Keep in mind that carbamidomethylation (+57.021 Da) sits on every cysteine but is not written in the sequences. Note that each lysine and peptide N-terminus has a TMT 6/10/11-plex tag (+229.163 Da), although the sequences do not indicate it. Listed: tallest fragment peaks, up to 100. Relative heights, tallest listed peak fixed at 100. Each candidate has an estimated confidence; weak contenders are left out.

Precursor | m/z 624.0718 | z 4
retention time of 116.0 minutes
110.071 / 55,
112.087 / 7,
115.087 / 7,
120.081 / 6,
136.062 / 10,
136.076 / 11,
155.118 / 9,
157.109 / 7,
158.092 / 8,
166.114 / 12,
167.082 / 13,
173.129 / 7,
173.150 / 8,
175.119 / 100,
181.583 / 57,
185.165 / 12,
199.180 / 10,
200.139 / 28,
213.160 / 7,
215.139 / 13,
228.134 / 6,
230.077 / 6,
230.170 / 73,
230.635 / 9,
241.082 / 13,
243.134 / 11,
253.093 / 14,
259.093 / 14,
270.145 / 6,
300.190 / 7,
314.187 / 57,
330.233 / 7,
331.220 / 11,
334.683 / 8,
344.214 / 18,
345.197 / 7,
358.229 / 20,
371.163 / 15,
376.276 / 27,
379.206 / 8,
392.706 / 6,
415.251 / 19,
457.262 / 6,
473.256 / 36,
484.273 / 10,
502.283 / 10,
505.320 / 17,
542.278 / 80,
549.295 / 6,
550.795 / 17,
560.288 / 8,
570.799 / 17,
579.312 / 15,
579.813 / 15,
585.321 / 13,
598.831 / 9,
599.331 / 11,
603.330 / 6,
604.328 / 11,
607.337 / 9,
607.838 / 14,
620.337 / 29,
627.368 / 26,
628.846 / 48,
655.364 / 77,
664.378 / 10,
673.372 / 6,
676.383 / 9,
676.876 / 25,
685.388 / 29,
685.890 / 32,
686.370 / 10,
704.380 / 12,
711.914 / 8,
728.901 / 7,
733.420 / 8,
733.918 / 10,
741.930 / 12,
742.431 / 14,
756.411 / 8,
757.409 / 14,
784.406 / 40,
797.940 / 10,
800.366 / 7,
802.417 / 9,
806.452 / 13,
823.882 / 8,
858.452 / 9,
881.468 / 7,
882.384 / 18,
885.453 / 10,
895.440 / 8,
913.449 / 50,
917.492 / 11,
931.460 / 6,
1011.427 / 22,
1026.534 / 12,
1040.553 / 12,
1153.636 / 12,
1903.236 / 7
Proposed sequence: QDS[Phospho]LEELIVAIRNNEERR
Probability correct: 99%
Modified residues: phosphorylation on S3
Precursor mass error: -0.3 ppm
Intensity explained: 55%
Backbone bonds with an ion: 10 of 17
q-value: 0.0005
Protein match: DnaJ protein, putative (PF3D7_1473200, Q8IKA6)
Residues whose order the peaks leave open: S3-E5, A10-E15
Ions assigned:
* 175.119 = y1
* 331.220 = y2
* 166.114 = y2++
* 230.635 = y3++
* 579.312 = y9++
* 628.846 = y10++
* 685.388 = y11++
* 457.262 = y11+++
* 741.930 = y12++
* 806.452 = y13++
* 358.229 = b1
* 473.256 = b2
* 882.384 = b5
* 1011.427 = b6
* 157.109 = y1-H2O
* 158.092 = y1-NH3
* 800.366 = y6-NH3
* 570.799 = y9-NH3++
* 620.337 = y10-NH3++
* 676.383 = y11-H2O++
* 676.876 = y11-NH3++
* 733.420 = y12-NH3++
* 797.940 = y13-NH3++
* 542.278 = b3-H3PO4
* 655.364 = b4-H3PO4
* 784.406 = b5-H3PO4
* 913.449 = b6-H3PO4
* 1026.534 = b7-H3PO4
* 330.233 = a1
* 185.165 = internal-IV-CO
* 213.160 = internal-IV
* 215.139 = internal-LE-CO
* 241.082 = internal-EE-H2O
* 243.134 = internal-LE
* 259.093 = internal-EE
* 112.087 = imm R-NH3
* 230.170 = intact tag
* 579.813 = y9++ M+1
* 685.890 = y11++ M+1
* 733.918 = y12-NH3++ M+1
* 742.431 = y12++ M+1

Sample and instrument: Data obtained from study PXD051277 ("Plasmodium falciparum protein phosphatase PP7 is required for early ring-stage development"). Taxon: Plasmodium falciparum 3D7. Recorded for this sample: strain: 3D7 DiCre PP7-HA:loxP; material: schizonts (saponin-lysed parasite pellet); medium: RPMI 1640 with Albumax II in human erythrocytes; extract: SMOAC phosphopeptide enrichment, basic reversed-phase fractionation; tmt channels: vehicle (DMSO) vs rapamycin-induced PP7 disruption, 5 each; fraction: fraction 4. Proteolysis: trypsin. Acquisition: HCD on Orbitrap Eclipse.